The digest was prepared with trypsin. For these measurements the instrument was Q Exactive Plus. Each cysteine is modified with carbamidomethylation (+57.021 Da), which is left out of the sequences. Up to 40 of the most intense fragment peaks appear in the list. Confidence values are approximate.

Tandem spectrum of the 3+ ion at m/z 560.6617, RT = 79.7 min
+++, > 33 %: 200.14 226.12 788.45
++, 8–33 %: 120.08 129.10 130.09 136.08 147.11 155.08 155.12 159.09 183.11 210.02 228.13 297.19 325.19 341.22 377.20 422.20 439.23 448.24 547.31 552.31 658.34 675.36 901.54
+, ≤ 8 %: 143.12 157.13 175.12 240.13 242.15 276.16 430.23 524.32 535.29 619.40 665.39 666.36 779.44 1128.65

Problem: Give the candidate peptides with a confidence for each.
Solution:
  NLPGAVNLLLQVATEK (99%)

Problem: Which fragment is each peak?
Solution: y1+ = 147.11 | y2+ = 276.16 | y3+ = 377.20 | y4+ = 448.24 | y5+ = 547.31 | y6+ = 675.36 | y7+ = 788.45 | y8+ = 901.54 | y10+ = 1128.65 | b2+ = 228.13 | b3+ = 325.19 | b6+ = 552.31 | b7+ = 666.36 | b8+ = 779.44 | y1-H2O+ = 129.10 | y1-NH3+ = 130.09 | y4-H2O+ = 430.23 | y6-NH3+ = 658.34 | b6-NH3+ = 535.29 | a2+ = 200.14 | a3+ = 297.19 | a6+ = 524.32 | int(PG) = 155.08 | int(PGA) = 226.12 | int(LQ) = 242.15 | int(NLL) = 341.22 | int(PGAVN) = 439.23

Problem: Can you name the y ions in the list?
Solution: y1, y2, y3, y4, y5, y6, y7, y8 and y10.